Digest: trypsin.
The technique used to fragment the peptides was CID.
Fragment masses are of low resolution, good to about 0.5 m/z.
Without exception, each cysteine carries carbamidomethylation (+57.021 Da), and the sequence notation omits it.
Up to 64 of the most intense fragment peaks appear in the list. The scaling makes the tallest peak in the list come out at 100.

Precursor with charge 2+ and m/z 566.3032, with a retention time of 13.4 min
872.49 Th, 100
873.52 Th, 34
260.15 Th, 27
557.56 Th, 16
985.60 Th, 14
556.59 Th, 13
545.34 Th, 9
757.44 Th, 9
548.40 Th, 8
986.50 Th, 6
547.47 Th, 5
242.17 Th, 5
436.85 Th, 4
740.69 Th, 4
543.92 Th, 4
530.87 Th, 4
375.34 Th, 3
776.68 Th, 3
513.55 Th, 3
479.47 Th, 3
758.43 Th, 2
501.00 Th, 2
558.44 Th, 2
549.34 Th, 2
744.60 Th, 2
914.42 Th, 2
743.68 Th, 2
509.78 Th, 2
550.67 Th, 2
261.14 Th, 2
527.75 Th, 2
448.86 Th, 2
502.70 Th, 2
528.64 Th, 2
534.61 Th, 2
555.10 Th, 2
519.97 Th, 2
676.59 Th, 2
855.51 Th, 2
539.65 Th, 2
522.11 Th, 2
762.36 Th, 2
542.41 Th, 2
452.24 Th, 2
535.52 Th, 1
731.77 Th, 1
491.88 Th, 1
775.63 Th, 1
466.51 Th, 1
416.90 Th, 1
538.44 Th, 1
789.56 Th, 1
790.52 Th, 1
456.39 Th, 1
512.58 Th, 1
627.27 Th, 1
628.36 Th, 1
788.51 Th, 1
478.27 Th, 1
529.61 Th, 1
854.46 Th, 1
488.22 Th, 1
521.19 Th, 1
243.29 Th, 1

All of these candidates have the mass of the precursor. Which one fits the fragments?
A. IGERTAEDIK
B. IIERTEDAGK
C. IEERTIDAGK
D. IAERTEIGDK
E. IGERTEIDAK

The answer is IGERTAEDIK, option A.

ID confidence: 0.99
Labelled peaks: {"y(2)": 260.15, "y(3)": 375.34, "y(9)(2+)": 509.78, "b(7)": 757.44, "b(8)": 872.49, "b(9)": 985.60, "y(2)-H2O": 242.17, "precursor-H2O(2+)": 557.56, "b(7) M+1": 758.43, "b(8) M+1": 873.52, "b(9) M+1": 986.50}